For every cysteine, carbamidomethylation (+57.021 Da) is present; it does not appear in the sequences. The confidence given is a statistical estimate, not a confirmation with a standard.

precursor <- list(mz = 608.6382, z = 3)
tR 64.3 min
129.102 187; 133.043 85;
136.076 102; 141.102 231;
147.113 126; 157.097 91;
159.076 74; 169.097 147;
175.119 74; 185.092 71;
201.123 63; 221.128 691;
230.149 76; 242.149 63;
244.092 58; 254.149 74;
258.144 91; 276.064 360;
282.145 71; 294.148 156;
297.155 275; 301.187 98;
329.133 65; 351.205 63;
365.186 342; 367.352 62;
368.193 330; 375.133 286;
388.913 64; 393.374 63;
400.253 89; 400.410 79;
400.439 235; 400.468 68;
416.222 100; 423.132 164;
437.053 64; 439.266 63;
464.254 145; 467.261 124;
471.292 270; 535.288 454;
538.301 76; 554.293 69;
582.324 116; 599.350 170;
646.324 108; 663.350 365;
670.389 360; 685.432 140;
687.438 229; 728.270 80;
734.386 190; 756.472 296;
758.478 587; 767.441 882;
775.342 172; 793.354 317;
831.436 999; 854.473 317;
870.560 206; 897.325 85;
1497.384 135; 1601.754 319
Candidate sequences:
* TFCDVLGLSPAQAVAM(+15.99)K - 99%
Calculated mass: 1822.8957 Da
Intensity explained: 64%
Backbone bonds with an ion: 9 of 16
Protein match: Sm 20.8 (Sm 20.8, P91804)
Location: 57-73
Stretches of unproven order: T1-G7, L8-S9
Fragment ions:
- 147.113: y1 +K
- 294.148: y2 +M(+15.99)
- 365.186: y3 +A
- 464.254: y4 +V
- 535.288: y5 +A
- 663.350: y6 +Q
- 734.386: y7 +A
- 831.436: y8 +P
- 416.222: y8^2
- 793.354: b7
- 129.102: y1-H2O
- 230.149: y2-CH4SO
- 301.187: y3-CH4SO
- 400.253: y4-CH4SO
- 471.292: y5-CH4SO
- 599.350: y6-CH4SO
- 646.324: y6-NH3
- 670.389: y7-CH4SO
- 767.441: y8-CH4SO
- 854.473: y9-CH4SO
- 775.342: b7-H2O
- 221.128: a2
- 242.149: internal AVA
- 258.144: internal GLS
- 297.155: internal PAQ
- 368.193: internal PAQA
- 375.133: internal CDV
- 423.132: internal FCD
- 467.261: internal PAQAV
- 538.301: internal PAQAVA
- 133.043: Imm-C(cam)

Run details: The origin of the sample is Schistosoma mansoni. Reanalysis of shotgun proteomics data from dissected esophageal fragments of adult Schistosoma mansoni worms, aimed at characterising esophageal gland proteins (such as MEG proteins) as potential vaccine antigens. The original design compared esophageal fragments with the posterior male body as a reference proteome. Experimental condition: material: esophageal fragment of adult worm; time: adult, 45 days after mouse infection. Digestion enzyme: trypsin. The experiment used Q Exactive HF as its mass spectrometer.